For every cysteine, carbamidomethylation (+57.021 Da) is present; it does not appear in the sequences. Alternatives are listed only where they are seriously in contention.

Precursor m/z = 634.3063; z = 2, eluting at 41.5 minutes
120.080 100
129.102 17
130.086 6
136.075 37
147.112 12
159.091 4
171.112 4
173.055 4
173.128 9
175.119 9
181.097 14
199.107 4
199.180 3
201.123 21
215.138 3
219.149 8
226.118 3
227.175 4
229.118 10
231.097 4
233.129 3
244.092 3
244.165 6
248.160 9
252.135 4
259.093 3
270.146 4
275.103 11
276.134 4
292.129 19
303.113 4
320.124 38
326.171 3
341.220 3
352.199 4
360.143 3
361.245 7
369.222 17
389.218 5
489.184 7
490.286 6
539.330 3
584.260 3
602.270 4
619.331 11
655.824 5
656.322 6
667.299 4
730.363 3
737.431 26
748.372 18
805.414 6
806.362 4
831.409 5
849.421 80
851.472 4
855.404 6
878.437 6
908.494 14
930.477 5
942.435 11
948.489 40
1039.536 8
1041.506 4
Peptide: DGFVTEEELTK (99%)
Modifications: none; Elemental formula: C55H86N12O22; Monoisotopic mass: 1266.5980 Da; Precursor error: +0.1 ppm; Cleavages seen: 9 of 10; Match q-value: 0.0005; Neutral mass: 1266.598 Da
Ion assignments:
  120.080 immonium F
  849.421 y7
  948.489 y8
  320.124 b3
  201.123 internal-VT
  292.129 a3
  748.372 y6
  129.102 y1-H2O
  147.112 y1
  619.331 y5
  248.160 y2
  173.128 internal-VT-CO
  361.245 y3
  489.184 internal-TEEE
  490.286 y4
  130.086 y1-NH3
  831.409 y7-H2O
  930.477 y8-H2O
  173.055 b2
  231.097 internal-TE
  730.363 y6-H2O
  259.093 internal-EE
  360.143 internal-TEE
  215.138 internal-LT

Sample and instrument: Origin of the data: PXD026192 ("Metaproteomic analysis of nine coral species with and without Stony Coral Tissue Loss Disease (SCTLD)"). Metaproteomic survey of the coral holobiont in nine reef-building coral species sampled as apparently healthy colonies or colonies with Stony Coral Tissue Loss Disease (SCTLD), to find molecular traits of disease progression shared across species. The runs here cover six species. The proteins had been digested by trypsin. These spectra were measured on Orbitrap Fusion Lumos.